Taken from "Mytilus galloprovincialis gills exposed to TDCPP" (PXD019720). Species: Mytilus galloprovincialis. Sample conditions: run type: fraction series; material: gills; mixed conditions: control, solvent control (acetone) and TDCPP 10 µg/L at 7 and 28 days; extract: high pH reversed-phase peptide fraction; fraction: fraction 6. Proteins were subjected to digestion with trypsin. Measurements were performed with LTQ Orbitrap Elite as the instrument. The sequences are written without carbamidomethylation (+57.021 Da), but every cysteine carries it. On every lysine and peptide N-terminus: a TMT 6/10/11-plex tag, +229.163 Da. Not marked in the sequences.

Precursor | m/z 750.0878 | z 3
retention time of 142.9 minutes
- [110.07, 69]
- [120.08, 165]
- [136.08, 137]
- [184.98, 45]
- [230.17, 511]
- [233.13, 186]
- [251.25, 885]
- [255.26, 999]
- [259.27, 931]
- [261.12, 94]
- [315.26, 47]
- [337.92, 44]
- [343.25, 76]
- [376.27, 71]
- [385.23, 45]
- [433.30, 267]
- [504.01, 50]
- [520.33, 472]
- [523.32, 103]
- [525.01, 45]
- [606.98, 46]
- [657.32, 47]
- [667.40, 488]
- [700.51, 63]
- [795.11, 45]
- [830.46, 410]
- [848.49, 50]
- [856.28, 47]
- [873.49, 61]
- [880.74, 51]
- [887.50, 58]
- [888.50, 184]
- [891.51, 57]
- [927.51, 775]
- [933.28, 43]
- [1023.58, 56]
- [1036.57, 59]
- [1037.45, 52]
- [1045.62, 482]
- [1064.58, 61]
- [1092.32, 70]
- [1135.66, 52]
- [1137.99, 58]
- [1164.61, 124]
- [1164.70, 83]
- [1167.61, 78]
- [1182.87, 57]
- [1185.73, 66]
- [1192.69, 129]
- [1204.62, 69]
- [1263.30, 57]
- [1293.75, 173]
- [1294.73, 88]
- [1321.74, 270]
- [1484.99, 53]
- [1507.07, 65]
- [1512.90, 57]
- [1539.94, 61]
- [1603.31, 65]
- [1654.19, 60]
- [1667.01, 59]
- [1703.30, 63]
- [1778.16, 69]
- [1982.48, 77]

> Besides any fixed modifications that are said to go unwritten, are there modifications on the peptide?
No, there is none to report.

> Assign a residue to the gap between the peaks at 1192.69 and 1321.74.
For a gap of 129.05, the match is glutamate (E), with residue mass 129.04.

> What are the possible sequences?
LKTEDFEPYFSGK
Confidence: 0.99

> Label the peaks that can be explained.
120.08 immonium F
136.08 immonium Y
230.17 whole tag
315.26 a1
343.25 b1
376.27 y1
433.30 y2
520.33 y3
523.32 b5^2
667.40 y4
700.51 b2
830.46 y5
927.51 y6
1045.62 b5
1164.70 a6
1192.69 b6
1293.75 a7
1321.74 b7